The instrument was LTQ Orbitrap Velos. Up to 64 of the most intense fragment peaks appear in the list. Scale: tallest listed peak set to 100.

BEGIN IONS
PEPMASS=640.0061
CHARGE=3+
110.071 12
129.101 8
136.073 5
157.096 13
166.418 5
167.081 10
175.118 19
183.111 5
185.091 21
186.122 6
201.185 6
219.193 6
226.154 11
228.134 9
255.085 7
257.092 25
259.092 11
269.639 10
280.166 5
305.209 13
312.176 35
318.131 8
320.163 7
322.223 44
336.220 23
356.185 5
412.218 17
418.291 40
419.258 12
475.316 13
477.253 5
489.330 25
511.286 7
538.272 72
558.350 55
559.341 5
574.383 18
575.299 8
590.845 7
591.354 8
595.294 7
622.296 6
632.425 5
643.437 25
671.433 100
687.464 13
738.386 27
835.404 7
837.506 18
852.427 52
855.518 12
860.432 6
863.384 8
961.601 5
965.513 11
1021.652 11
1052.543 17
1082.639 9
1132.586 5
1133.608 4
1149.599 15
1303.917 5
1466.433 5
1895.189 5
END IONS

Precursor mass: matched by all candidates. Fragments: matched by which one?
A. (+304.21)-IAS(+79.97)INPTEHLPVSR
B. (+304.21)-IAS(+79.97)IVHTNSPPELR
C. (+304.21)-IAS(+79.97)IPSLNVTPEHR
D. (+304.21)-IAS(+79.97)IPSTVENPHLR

Candidate C: (+304.21)-IAS(+79.97)IPSLNVTPEHR.

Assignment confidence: 0.99
Assigned peaks:
  175.12 y1
  312.18 y2
  538.27 y4
  269.64 y4(2+)
  320.16 y5(2+)
  738.39 y6
  852.43 y7
  965.51 y8
  1052.54 y9
  1149.60 y10
  575.30 y10(2+)
  418.29 b1
  489.33 b2
  622.30 y5-NH3
  835.40 y7-NH3
  558.35 b3-H3PO4
  671.43 b4-H3PO4
  855.52 b6-H3PO4
  1082.64 b8-H3PO4
  157.10 internal PS-CO
  167.08 internal PS-H2O
  185.09 internal PS
  228.13 internal LN
  412.22 internal PSLN
  511.29 internal PSLNV
  110.07 imm H
  305.21 whole tag